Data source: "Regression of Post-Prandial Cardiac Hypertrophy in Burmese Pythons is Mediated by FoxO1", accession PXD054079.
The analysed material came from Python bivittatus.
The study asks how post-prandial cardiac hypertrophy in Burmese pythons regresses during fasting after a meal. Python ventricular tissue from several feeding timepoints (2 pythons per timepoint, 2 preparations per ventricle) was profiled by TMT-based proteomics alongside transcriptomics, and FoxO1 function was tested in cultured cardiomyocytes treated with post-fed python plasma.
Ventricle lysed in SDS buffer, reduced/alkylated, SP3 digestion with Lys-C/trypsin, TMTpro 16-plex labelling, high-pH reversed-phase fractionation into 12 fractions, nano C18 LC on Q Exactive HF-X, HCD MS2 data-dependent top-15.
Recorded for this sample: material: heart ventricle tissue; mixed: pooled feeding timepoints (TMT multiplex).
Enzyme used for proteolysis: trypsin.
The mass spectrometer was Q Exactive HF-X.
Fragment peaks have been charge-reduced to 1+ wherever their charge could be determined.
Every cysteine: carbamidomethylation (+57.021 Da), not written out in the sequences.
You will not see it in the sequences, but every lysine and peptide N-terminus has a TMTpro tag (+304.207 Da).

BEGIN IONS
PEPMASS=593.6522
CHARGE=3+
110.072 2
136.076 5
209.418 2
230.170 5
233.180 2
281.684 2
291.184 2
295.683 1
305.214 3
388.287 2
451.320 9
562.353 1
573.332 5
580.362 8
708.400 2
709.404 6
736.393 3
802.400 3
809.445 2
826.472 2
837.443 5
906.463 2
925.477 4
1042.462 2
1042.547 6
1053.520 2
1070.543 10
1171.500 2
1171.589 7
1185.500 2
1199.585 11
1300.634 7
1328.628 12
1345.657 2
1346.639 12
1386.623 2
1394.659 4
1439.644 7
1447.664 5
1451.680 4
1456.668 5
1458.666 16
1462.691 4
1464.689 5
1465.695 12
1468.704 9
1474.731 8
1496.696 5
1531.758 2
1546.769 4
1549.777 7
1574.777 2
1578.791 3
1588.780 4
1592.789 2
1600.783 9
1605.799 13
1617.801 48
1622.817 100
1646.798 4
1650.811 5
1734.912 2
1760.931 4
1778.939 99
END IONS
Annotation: 451.320: y1 | 580.362: y2 | 709.404: y3 | 925.477: y5 | 295.683: b2++ | 1070.543: b6 | 1199.585: b7 | 1328.628: b8 | 562.353: y2-H2O | 1171.589: y7-H2O | 573.332: b2-NH3 | 736.393: b3-NH3 | 837.443: b4-NH3 | 1053.520: b6-NH3 | 1042.547: a6 | 1300.634: a8 | 1778.939: precursor | 136.076: imm Y | 305.214: intact tag
Peptide: REYTSEEEK [secure]
Mods: only the fixed ones | Elemental formula: C64[13C]14H125N15[15N]4O27 | Monoisotopic mass: 1777.9343 Da | Precursor error: +0.2 ppm | Share of listed intensity explained: 37% | Precursor neutral mass: 1777.935 Da